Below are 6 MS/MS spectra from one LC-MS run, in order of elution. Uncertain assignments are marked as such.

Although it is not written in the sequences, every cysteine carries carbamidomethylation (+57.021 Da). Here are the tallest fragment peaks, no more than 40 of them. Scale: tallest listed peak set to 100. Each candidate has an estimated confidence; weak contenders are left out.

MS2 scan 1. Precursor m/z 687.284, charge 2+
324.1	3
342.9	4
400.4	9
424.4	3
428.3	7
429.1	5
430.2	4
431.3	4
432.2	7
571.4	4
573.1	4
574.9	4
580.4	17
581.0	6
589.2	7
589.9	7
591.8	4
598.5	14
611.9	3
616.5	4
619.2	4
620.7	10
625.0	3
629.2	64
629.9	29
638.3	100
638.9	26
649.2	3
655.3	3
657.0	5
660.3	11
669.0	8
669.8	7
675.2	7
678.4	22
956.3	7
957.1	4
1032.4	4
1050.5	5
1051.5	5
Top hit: RS(ph)PTSS(ph)PTPQR (0.60) or RS(ph)PTSSPT(ph)PQR (0.10) or RSPTSS(ph)PT(ph)PQR (0.05) or RS(ph)PTS(ph)SPTPQR (0.05) or none of these (0.20)
Neutral mass: 1372.553 Da
Interpreted peaks (best match):
324.1  b2
400.4  y3
424.4  b4-H3PO4
580.4  y5-H2O
598.5  y5
638.3  p-H3PO4++
1050.5  y9

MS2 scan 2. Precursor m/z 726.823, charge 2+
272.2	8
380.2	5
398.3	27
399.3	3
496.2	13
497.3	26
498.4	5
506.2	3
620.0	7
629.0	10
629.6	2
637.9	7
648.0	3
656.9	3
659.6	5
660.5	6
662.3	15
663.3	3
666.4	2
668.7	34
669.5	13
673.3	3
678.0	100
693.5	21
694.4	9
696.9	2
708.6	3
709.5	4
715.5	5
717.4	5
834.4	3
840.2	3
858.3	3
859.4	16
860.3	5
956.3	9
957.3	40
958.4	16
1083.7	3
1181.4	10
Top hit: ARST(ph)PS(ph)PVPQPR (0.65) or ARS(ph)TPS(ph)PVPQPR (0.25)
Neutral mass: 1451.631 Da
Interpreted peaks (best match):
272.2  y2
380.2  b7-H3PO4++
398.3  b4-H3PO4
399.3  b4-H3PO4 13C
496.2  b4
497.3  y4
498.4  y4 13C
662.3  b6-H3PO4
663.3  b6-H3PO4 13C
678.0  p-H3PO4++
693.5  y6
694.4  y6 13C
840.2  b7-NH3
858.3  b8-H3PO4
859.4  y8-H3PO4
956.3  b8
957.3  y8
958.4  y8 13C
1083.7  b10-H3PO4
1181.4  b10

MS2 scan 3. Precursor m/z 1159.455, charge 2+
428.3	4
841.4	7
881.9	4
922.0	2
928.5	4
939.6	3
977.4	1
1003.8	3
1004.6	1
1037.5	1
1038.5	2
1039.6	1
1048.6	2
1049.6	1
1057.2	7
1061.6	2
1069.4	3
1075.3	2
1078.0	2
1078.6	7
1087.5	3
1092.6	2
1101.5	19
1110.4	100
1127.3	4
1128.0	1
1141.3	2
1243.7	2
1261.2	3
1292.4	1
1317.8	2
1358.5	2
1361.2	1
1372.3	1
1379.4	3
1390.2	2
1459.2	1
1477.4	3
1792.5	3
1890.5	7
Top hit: SGS(ph)EDEM(ox)KDADESPGSGDAPLK (0.95)
Neutral mass: 2316.895 Da
Residues the ladder does not order: S1-G2, E6-D11, P14-D18, A19-K22
Interpreted peaks:
428.3  y4
841.4  y9
881.9  y17++
928.5  y10
939.6  y18++
977.4  b9-H3PO4
1003.8  y19++
1057.2  b9-H2O
1087.5  y20++
1110.4  p-H3PO4++
1261.2  b11
1292.4  b12-H3PO4
1372.3  b12-H2O
1379.4  b13-H3PO4
1390.2  b12
1477.4  b13
1792.5  b18-H3PO4
1890.5  b18

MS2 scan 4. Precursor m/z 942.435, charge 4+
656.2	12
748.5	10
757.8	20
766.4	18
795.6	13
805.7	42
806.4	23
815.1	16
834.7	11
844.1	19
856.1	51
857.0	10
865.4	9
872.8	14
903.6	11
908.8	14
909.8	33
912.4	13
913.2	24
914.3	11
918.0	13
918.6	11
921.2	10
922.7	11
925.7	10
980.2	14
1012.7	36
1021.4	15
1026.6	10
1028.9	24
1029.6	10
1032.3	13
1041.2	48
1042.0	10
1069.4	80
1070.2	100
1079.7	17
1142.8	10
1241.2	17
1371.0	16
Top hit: ANQSRPNS(ph)S(ph)ALETLGGEALTNGGLELPSSVTPSHSK (0.25) or ANQS(ph)RPNSS(ph)ALETLGGEALTNGGLELPSSVTPSHSK (0.25) or ANQS(ph)RPNS(ph)SALETLGGEALTNGGLELPSSVTPSHSK (0.25) or ANQSRPNSS(ph)ALET(ph)LGGEALTNGGLELPSSVTPSHSK (0.05) or none of these (0.20)
Neutral mass: 3765.711 Da
Interpreted peaks (best match):
656.2  y6
748.5  y15++
766.4  b14-H3PO4++
805.7  y16++
844.1  b15++
856.1  y17++
918.0  p-H3PO4++++
980.2  b19-H3PO4++
1012.7  y20++
1026.6  y10
1028.9  b19++
1041.2  y21++
1069.4  y22++
1079.7  b20++
1241.2  y25++ or b24-H2O++
1371.0  b26++ or b27-H3PO4++

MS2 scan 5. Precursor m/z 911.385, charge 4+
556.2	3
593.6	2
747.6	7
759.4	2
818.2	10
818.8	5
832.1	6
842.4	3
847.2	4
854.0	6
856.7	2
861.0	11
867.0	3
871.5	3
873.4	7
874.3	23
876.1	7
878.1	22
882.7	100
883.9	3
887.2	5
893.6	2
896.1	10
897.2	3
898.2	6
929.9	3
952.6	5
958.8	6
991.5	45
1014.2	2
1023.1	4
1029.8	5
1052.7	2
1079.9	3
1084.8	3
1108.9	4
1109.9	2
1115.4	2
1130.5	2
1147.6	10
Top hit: not identified
Neutral mass: 3641.511 Da

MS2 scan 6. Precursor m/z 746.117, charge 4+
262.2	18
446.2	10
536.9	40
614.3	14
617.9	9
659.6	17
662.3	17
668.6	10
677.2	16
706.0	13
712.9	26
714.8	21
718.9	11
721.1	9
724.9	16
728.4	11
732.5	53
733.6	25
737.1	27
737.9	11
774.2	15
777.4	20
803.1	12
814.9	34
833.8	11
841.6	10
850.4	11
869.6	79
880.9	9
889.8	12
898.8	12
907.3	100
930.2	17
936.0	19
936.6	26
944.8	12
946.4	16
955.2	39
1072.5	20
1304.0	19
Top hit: TRS(ph)PDVISSASTALSQDIPEIASEALSR (0.50) or TRSPDVIS(ph)SASTALSQDIPEIASEALSR (0.10) or TRSPDVISS(ph)ASTALSQDIPEIASEALSR (0.10) or TRSPDVISSAS(ph)TALSQDIPEIASEALSR (0.10) or none of these (0.20)
Neutral mass: 2980.439 Da
Interpreted peaks (best match):
262.2  y2
446.2  y4
536.9  y10++
662.3  y6
677.2  b13++
714.8  y13++
724.9  b14-H2O++
728.4  b15-H3PO4++
777.4  b15++
814.9  y15++
841.6  b16++ or y16-H2O++
898.8  b17++
944.8  y18++
946.4  b18-H2O++
955.2  b19-H3PO4++ or b18++
1072.5  y10
1304.0  b25++

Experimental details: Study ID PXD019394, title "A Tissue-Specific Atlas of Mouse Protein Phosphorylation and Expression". The sample originates from Mus musculus. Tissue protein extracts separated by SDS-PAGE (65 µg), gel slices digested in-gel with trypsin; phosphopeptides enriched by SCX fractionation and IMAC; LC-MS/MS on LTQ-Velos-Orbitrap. Recorded for this sample: run type: fraction series; material: testis; extract: phosphopeptides, SCX-IMAC enrichment; fraction: 7. For digestion, trypsin was used. Fragmentation was carried out by CID. Fragment m/z values are accurate only to about 0.5.